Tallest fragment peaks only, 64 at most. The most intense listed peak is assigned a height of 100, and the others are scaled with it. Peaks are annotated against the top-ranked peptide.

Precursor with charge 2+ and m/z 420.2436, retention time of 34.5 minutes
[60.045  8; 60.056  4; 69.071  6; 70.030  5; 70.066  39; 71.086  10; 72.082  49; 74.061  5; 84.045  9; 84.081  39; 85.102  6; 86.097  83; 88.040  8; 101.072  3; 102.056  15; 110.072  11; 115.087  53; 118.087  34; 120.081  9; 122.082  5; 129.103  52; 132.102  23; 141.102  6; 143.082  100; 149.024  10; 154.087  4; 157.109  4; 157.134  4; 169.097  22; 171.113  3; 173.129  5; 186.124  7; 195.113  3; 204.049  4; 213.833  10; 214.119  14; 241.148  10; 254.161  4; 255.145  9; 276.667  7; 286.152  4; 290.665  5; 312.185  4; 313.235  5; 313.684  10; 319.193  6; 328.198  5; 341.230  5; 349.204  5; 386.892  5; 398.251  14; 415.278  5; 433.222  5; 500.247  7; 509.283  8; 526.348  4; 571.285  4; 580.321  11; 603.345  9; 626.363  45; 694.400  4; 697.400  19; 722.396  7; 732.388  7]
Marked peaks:
118.087,y1 +V
626.363,y6
313.684,y6++
697.400,y7 +A
349.204,y7++
143.082,b2 +AA
214.119,b3 +A
722.396,b8
171.113,y2-H2O
115.087,a2
186.124,a3
694.400,a8
141.102,internal AP-CO
169.097,internal AP
254.161,internal PR
509.283,internal PRSPA
60.045,immonium S
70.066,immonium P
72.082,immonium V
Leading candidate: AAAPRSPAV
Confidence: 75%
Next best: something unlisted (confidence 25%)

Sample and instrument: The sample was prepared from Homo sapiens. Sample details: strain: HAP1; material: cultured cells; extract: HLA class I immunopeptides (W6/32 immunoprecipitation). Protease: none. Instrument: Q Exactive HF, HCD.